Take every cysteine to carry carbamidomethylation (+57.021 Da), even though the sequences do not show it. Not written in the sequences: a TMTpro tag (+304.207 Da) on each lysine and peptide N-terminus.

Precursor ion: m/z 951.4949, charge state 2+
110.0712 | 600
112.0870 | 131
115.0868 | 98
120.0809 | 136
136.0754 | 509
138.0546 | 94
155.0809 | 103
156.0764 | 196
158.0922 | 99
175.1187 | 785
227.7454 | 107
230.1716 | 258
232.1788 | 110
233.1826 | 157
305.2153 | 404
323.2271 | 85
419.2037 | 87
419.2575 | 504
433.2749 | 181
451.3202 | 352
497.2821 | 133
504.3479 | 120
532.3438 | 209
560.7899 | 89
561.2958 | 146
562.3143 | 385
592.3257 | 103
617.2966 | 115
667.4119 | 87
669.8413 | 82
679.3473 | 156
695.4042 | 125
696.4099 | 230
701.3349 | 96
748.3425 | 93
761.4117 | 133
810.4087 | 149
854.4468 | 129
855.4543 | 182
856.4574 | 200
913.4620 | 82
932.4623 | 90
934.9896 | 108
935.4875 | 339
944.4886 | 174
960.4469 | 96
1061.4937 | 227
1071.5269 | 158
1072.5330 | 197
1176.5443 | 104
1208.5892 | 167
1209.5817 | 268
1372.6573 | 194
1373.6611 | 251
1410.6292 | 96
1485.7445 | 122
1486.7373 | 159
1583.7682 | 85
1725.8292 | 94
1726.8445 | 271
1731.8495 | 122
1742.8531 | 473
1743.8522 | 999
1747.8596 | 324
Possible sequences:
#1 NLYHSEAFSINFR (probable, 90%)
From protein: Alpha-1-antiproteinase (SERPINA1, P34955); Protein's organism: Bos taurus; Residues the ladder does not order: H4-E6, A7-F12
Peak annotations:
110.0712 | 600 <immonium H>
112.0870 | 131 <immonium R-NH3>
115.0868 | 98 <?>
120.0809 | 136 <immonium F>
136.0754 | 509 <immonium Y>
138.0546 | 94 <?>
155.0809 | 103 <?>
156.0764 | 196 <?>
158.0922 | 99 <y1-NH3>
175.1187 | 785 <y1>
227.7454 | 107 <?>
230.1716 | 258 <?>
232.1788 | 110 <?>
233.1826 | 157 <?>
305.2153 | 404 <tag ion>
323.2271 | 85 <?>
419.2037 | 87 <y3-NH3>
419.2575 | 504 <b1>
433.2749 | 181 <?>
451.3202 | 352 <?>
497.2821 | 133 <?>
504.3479 | 120 <a2>
532.3438 | 209 <b2>
560.7899 | 89 <?>
561.2958 | 146 <?>
562.3143 | 385 <?>
592.3257 | 103 <?>
617.2966 | 115 <?>
667.4119 | 87 <a3>
669.8413 | 82 <?>
679.3473 | 156 <?>
695.4042 | 125 <b3>
696.4099 | 230 <?>
701.3349 | 96 <?>
748.3425 | 93 <?>
761.4117 | 133 <?>
810.4087 | 149 <?>
854.4468 | 129 <y7>
855.4543 | 182 <?>
856.4574 | 200 <?>
913.4620 | 82 <?>
932.4623 | 90 <?>
934.9896 | 108 <?>
935.4875 | 339 <?>
944.4886 | 174 <?>
960.4469 | 96 <?>
1061.4937 | 227 <?>
1071.5269 | 158 <?>
1072.5330 | 197 <?>
1176.5443 | 104 <?>
1208.5892 | 167 <?>
1209.5817 | 268 <?>
1372.6573 | 194 <?>
1373.6611 | 251 <?>
1410.6292 | 96 <?>
1485.7445 | 122 <?>
1486.7373 | 159 <?>
1583.7682 | 85 <?>
1725.8292 | 94 <?>
1726.8445 | 271 <?>
1731.8495 | 122 <?>
1742.8531 | 473 <?>
1743.8522 | 999 <?>
1747.8596 | 324 <?>

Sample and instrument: Sample species: Homo sapiens. The sample: material: cells. Enzyme used for proteolysis: trypsin. Fragmentation used: HCD.